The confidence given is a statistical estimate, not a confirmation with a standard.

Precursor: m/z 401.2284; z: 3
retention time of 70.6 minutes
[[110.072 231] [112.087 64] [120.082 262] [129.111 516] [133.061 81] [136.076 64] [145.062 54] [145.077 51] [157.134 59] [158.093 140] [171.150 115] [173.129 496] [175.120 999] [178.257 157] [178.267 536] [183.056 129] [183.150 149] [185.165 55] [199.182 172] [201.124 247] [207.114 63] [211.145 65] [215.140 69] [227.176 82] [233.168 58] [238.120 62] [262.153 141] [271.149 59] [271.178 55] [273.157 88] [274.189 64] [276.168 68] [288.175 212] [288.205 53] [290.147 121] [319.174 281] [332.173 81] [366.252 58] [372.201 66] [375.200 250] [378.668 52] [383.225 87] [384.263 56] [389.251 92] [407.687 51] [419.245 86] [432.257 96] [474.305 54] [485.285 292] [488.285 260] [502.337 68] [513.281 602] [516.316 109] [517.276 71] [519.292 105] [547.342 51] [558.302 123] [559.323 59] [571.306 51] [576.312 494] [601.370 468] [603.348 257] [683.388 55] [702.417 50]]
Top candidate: RDGALLGSLSGR (confidence 99%)
Formula: C49H88N18O17
Theoretical neutral mass: 1200.6575 Da
Mass error: +4.9 ppm
Share of listed intensity explained: 32%
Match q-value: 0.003
Protein match: Homoserine kinase (thrB, Q2KBL3)
Position in protein: 86-97
Protein's organism: Rhizobium etli
Neutral mass: 1200.663 Da
Order not shown by the fragments: R1-L5, S10-G11
Peak assignments: [(175.12, "y1 +R"), (319.17, "y3 +SG"), (432.26, "y4 +L"), (519.29, "y5 +S"), (576.31, "y6 +G"), (513.28, "b5"), (683.39, "b7 +LG"), (158.09, "y1-NH3"), (558.30, "y6-H2O"), (485.29, "a5"), (112.09, "Imm-R-NH3")]

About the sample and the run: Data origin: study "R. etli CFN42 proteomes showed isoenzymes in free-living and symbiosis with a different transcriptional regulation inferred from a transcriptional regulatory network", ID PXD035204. This one is from Rhizobium etli CFN 42. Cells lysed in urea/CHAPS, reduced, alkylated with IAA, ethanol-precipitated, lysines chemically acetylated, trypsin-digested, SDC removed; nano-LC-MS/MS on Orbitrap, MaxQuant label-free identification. Peptides were generated by digestion with trypsin. Fragmentation: HCD; instrument: LTQ.